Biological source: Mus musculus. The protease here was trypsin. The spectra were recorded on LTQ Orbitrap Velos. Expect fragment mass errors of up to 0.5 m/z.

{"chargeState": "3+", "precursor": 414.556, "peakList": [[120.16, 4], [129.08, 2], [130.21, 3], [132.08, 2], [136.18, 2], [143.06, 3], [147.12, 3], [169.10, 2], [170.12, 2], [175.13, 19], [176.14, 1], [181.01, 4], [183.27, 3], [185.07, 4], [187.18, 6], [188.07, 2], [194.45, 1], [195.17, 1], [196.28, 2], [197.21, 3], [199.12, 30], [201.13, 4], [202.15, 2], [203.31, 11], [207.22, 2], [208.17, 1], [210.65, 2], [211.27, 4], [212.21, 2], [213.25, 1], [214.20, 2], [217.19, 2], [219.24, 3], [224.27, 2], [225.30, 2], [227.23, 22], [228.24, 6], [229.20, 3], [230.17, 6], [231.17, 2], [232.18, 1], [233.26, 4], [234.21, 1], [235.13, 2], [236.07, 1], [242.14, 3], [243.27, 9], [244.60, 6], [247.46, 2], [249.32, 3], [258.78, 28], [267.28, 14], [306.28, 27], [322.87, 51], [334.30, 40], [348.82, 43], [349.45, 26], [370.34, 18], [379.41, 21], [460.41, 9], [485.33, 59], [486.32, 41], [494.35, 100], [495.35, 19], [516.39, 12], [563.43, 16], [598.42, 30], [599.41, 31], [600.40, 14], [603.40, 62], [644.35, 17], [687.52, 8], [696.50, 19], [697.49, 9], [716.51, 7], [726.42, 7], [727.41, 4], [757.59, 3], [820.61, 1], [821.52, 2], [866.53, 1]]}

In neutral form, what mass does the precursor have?
With 1.00728 as the proton mass, (m/z − 1.00728) × 3 = 1240.646 Da.

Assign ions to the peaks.
imm. F = 120.16 | y(1) = 175.13 | y(3)(2+) = 243.27 | b(4)(2+) = 258.78 | b(5)(2+) = 322.87 | b(6)-H2O(2+) or b(3)-H2O = 370.34 | b(6)(2+) = 379.41 | y(3) = 485.33 | b(4) = 516.39 | y(4) = 598.42 | b(5) = 644.35 | y(5) = 726.42 | y(5) 13C = 727.41 | b(6) = 757.59

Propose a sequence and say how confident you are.
HHLQQLFYR
Assignment confidence: 0.99
Lower-ranked matches: n/a

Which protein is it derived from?
Zinc transporter ZIP6 (Slc39a6, Q8C145), residues 56 to 64.